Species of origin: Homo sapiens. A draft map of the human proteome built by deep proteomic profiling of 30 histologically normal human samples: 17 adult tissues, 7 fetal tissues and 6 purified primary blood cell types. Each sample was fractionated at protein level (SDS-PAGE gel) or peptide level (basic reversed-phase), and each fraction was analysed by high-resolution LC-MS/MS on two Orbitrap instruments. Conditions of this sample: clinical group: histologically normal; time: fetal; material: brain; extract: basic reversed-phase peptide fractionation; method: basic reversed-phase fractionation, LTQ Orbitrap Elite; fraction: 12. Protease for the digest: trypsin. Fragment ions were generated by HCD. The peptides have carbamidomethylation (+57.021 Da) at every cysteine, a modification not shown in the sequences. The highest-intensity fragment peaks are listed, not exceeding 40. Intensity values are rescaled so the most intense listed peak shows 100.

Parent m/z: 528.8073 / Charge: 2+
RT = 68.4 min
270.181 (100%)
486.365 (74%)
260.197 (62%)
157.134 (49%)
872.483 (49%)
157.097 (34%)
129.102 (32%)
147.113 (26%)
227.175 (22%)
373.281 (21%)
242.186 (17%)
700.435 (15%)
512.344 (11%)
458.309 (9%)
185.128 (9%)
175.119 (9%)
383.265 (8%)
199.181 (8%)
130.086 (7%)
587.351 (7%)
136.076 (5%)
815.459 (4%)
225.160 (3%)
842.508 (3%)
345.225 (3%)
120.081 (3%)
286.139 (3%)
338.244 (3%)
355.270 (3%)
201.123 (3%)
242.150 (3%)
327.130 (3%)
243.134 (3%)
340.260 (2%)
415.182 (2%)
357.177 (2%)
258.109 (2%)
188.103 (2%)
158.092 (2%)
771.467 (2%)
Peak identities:
157.13  a2
158.09  y1-NH3
175.12  y1
185.13  b2
242.15  b3
286.14  int IGN[Deamidated]
345.23  y3
357.18  b4
415.18  int GN[Deamidated]IE
458.31  y4
587.35  y5
700.44  y6
815.46  y7
872.48  y8
Top candidate: AIGN[Deamidated]IELGIR - 99%
Theoretical neutral mass: 1055.5975 Da; Share of listed intensity explained: 27%; Source protein: Microtubule-associated protein 1B (MAP1B, P46821); Protein's organism: Homo sapiens; Neutral mass: 1055.600 Da; Residues whose order the peaks leave open: A1-I2, G8-I9